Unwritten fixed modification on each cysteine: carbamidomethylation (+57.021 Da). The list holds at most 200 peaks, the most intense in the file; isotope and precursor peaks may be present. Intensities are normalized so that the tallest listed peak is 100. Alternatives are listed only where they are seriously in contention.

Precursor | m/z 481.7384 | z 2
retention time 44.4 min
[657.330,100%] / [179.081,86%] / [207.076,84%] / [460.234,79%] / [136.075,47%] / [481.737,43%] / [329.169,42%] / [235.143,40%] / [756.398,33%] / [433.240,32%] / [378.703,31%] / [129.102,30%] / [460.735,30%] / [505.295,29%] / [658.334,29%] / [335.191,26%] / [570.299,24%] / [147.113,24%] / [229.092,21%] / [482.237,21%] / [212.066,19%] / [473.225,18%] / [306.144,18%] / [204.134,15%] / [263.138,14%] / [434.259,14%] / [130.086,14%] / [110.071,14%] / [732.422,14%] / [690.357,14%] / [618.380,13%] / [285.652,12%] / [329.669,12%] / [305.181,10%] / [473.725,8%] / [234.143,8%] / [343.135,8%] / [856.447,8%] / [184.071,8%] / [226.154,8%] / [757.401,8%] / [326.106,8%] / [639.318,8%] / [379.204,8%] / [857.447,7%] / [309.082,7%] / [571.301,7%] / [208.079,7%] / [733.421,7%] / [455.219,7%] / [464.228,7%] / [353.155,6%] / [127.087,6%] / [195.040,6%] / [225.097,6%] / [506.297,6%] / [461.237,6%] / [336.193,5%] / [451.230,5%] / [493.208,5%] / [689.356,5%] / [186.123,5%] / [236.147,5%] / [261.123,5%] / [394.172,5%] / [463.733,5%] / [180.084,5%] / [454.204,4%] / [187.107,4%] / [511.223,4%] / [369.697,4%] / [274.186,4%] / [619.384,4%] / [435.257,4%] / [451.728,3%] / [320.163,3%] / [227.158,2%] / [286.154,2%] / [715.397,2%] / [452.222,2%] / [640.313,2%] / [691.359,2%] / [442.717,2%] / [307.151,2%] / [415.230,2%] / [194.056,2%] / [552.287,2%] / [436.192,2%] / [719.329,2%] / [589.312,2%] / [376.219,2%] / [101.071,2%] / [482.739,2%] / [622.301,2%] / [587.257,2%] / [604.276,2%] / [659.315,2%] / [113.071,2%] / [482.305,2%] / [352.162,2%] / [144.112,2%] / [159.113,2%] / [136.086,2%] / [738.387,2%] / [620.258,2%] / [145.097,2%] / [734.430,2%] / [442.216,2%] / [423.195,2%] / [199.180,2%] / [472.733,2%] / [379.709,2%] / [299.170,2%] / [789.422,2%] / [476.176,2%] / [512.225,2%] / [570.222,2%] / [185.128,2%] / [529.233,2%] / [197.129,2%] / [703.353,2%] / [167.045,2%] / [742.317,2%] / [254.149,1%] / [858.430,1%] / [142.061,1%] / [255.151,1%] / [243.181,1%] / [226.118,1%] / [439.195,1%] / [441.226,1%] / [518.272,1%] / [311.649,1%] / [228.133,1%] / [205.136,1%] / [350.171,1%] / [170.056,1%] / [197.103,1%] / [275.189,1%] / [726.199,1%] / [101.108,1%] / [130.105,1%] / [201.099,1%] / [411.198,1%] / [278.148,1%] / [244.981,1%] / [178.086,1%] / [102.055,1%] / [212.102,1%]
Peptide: (+43.01)-YVSHGATGK
Reliability: 99%
Close rivals: -
PTMs: carbamylation on the N-terminus
Elemental formula: C41H63N13O14
Calculated monoisotopic mass: 961.4617 Da
Precursor error: +0.5 ppm
Explained intensity: 59%
Protein match: Argininosuccinate synthase (ASS1, P00966)
Protein's organism: Homo sapiens
Residues the ladder does not order: none
Labelled peaks: 657.33: y7; 179.08: a1; 207.08: b1; 136.08: imm(Y); 481.74: p++; 329.17: y7++; 756.40: y8; 433.24: y5; 378.70: y8++; 129.10: y1-H2O; 658.33: y7 13C; 570.30: y6; 147.11: y1; 482.24: p++ 13C; 473.23: p-NH3++; 306.14: b2; 204.13: y2; 130.09: y1-NH3; 110.07: imm(H); 285.65: y6++; 329.67: y7++ 13C; 305.18: y3; 473.73: p-NH3++ 13C; 757.40: y8 13C; 639.32: y7-H2O; 379.20: y8++ 13C; 571.30: y6 13C; 208.08: b1 13C; 353.16: int SHGA; 225.10: int SH; 186.12: y2-H2O; 180.08: a1 13C; 187.11: y2-NH3; 369.70: y8-H2O++; 320.16: y7-H2O++; 286.15: y6++ 13C; 307.15: b2 13C; 415.23: y5-H2O; 552.29: y6-H2O; 376.22: y4; 482.74: p++ 13C2; 587.26: b5; 738.39: y8-H2O; 472.73: p-H2O++; 379.71: y8++ 13C2; 205.14: y2 13C; 197.10: int SH-CO; 101.11: imm(K); 130.11: y1-H2O 13C; 278.15: a2

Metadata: Organism(s): Homo sapiens. Conditions of this sample: material: primary fallopian tube epithelial cells. Digest: trypsin. The technique used to fragment the peptides was HCD.